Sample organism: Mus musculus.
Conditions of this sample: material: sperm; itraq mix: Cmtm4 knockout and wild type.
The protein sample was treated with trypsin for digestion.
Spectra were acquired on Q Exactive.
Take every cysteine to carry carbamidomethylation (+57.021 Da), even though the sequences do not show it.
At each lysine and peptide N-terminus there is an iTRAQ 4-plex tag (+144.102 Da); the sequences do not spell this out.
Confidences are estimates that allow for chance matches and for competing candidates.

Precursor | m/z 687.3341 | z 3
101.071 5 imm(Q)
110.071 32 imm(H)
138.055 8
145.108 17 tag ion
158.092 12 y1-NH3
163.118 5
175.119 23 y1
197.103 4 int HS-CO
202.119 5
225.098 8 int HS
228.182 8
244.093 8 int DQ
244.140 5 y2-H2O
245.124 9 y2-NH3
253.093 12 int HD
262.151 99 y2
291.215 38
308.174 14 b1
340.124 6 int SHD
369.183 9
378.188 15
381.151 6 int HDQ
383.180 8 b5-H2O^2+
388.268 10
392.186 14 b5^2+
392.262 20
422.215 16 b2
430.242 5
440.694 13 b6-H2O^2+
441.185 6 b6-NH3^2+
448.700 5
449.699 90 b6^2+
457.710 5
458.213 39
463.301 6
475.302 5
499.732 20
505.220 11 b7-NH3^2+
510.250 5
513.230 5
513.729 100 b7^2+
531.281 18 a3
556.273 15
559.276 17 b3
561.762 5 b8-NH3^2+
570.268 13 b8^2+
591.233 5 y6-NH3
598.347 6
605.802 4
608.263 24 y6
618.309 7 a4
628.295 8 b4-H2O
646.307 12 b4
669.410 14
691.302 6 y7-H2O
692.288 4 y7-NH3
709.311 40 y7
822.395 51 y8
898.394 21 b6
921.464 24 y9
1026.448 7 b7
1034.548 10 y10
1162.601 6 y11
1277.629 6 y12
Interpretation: YNHSHDQLVLTGSSDSR, probability 99%
Share of listed intensity explained: 76%; Cleavages seen: 13 of 16; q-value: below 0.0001; Species: Mus musculus; Precursor neutral mass: 2058.980 Da; Order not shown by the fragments: G12-D15